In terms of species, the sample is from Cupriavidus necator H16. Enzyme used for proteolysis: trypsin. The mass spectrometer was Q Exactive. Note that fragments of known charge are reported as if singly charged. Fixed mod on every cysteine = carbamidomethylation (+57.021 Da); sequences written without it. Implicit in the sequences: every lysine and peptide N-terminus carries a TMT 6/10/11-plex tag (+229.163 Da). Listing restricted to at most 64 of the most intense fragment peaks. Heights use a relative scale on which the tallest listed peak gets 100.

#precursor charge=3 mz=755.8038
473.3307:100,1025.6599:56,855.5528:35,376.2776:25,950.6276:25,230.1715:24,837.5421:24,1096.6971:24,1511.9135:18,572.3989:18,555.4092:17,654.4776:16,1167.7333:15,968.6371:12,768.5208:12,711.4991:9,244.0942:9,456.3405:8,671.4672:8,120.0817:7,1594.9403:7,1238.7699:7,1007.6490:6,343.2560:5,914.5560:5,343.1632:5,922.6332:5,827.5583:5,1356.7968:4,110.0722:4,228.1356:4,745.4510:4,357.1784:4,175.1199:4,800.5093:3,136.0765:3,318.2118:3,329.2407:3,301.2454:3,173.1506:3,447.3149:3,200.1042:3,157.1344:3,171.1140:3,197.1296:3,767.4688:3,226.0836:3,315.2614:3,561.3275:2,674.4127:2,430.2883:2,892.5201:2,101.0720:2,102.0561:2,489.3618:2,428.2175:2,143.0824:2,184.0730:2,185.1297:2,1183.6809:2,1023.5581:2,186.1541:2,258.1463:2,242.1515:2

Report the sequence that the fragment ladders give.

Precursor neutral mass is 2264.390 Da (m/z 755.8038, charge state 3+).

y series | from C-terminus | start H2O + H+ (19.018):
y1 376.2776: +357.2598 = K(+229.16)
y2 473.3307: +97.0531 = P
y3 572.3989: +99.0682 = V
y4 671.4672: +99.0683 = V
y5 800.5093: +129.0421 = E
y6 914.5560: +114.0467 = N
Whole peptide (MH+) minus the last y ion: 1350.84 = a gap (residues unknown)

b series (read from the N-terminus; start 1.007, a proton):
b1 343.2560: +342.2487 = L/I with the terminal +229.16
b2 456.3405: +113.0845 = L/I
b3 555.4092: +99.0687 = V
b4 654.4776: +99.0684 = V
b5 711.4991: +57.0215 = G
b6 768.5208: +57.0217 = G
b7 855.5528: +87.0320 = S
b8 968.6371: +113.0843 = L/I
b9 1025.6599: +57.0228 = G
b10 1096.6971: +71.0372 = A
b11 1167.7333: +71.0362 = A
b12 1238.7699: +71.0366 = A
b(n) 1594.9403: +356.1704 = a gap (residues unknown)

The complement of y 914.5560 lies 113.08 from b 1238.7699: L/I

ILVVGGSLGAAALNEVVPK, calculated mass 2264.387 Da, is the peptide that was matched. Caveat: nothing in these steps tells L from I.

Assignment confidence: very strong
Interpreted peaks: [(376.28, "y1"), (473.33, "y2"), (572.40, "y3"), (671.47, "y4"), (800.51, "y5"), (914.56, "y6"), (343.26, "b1"), (456.34, "b2"), (555.41, "b3"), (654.48, "b4"), (711.50, "b5"), (768.52, "b6"), (855.55, "b7"), (968.64, "b8"), (1025.66, "b9"), (1096.70, "b10"), (1167.73, "b11"), (1238.77, "b12"), (1594.94, "b15"), (837.54, "b7-H2O"), (950.63, "b8-H2O"), (1007.65, "b9-H2O"), (315.26, "a1"), (827.56, "a7"), (143.08, "internal AA"), (157.13, "internal AL-CO"), (171.11, "internal LG"), (185.13, "internal AL"), (197.13, "internal VP"), (200.10, "internal GAA"), (226.08, "internal NE-H2O"), (228.14, "internal LN"), (242.15, "internal LGA"), (244.09, "internal NE"), (258.15, "internal GSL"), (343.16, "internal NEV"), (357.18, "internal LNE"), (428.22, "internal ALNE"), (102.06, "Imm-E"), (230.17, "whole tag")]